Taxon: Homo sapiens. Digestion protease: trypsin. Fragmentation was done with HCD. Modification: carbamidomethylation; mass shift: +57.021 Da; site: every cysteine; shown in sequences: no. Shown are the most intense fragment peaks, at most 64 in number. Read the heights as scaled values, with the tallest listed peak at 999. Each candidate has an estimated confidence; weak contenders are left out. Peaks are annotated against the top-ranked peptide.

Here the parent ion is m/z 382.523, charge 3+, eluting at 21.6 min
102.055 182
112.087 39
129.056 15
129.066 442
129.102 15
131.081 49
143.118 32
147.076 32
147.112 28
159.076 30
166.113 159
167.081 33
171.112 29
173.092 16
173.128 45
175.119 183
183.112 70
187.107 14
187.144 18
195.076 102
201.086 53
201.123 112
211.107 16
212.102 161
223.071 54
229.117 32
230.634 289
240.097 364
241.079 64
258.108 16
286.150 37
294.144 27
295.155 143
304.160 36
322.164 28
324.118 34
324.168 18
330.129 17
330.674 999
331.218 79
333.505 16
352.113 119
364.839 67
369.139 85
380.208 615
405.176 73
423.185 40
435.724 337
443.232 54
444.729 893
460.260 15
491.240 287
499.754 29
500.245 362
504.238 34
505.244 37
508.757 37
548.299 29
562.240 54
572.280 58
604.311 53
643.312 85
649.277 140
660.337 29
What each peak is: 102.055 = a1, 112.087 = Imm-R-NH3, 143.118 = internal VA-CO, 166.113 = y2 2+, 171.112 = internal VA, 173.092 = internal AE-CO, 175.119 = y1, 201.086 = internal AE, 201.123 = internal EV-CO, 211.107 = internal EV-H2O, 229.117 = internal EV, 230.634 = y3 2+, 240.097 = b2-H2O, 241.079 = b2-NH3, 258.108 = b2, 286.150 = y4-H2O 2+, 295.155 = y4 2+, 322.164 = y5-NH3 2+, 330.129 = internal AEE, 330.674 = y5 2+, 331.218 = y2, 369.139 = b3-H2O, 380.208 = y6 2+, 435.724 = y7-H2O 2+, 443.232 = y3-NH3, 444.729 = y7 2+, 460.260 = y3, 499.754 = y8-H2O 2+, 500.245 = y8-NH3 2+, 508.757 = y8 2+, 572.280 = y4-NH3, 643.312 = y5-NH3, 660.337 = y5
Suggested sequence: EQEVAEERR (very strong, 99%)
Modified residues: none
Matched intensity: 72%
Backbone bonds with an ion: 8 of 8
Protein: Mitotic interactor and substrate of PLK1 (MISP, Q8IVT2)
Taxon: Homo sapiens
Precursor neutral mass: 1144.547 Da
Residues the ladder does not order: none